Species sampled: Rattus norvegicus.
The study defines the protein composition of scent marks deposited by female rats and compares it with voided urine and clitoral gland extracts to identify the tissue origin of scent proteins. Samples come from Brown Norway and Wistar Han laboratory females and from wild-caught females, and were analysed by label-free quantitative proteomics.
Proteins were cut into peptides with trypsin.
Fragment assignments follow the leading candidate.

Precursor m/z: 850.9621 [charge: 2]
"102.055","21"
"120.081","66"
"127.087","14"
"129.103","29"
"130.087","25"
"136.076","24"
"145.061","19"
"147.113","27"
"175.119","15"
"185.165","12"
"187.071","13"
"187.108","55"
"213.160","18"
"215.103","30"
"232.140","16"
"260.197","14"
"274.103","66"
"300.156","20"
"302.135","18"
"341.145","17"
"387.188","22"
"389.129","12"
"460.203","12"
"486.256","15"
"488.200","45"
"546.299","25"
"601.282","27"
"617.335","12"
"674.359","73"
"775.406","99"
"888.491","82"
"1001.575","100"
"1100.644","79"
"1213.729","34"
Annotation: 102.055: immonium E; 145.061: internal SG; 175.119: y1; 185.165: internal IV-CO; 187.071: internal GE; 187.108: a2; 213.160: internal IV; 215.103: b2; 232.140: y2; 274.103: internal SGE; 300.156: internal GEI; 302.135: b3; 341.145: b4-H2O; 387.188: internal SGEI; 460.203: a5; 488.200: b5; 546.299: y6; 601.282: b6; 617.335: y7; 674.359: y8; 775.406: y9; 888.491: y10; 1001.575: y11; 1100.644: y12; 1213.729: y13
Top hit: DVSGEIVLITGAGSGLGR
Posterior probability: 0.99
Calculated monoisotopic mass: 1699.9105 Da
Precursor mass error: -0.5 ppm
Cleavages seen: 12 of 17
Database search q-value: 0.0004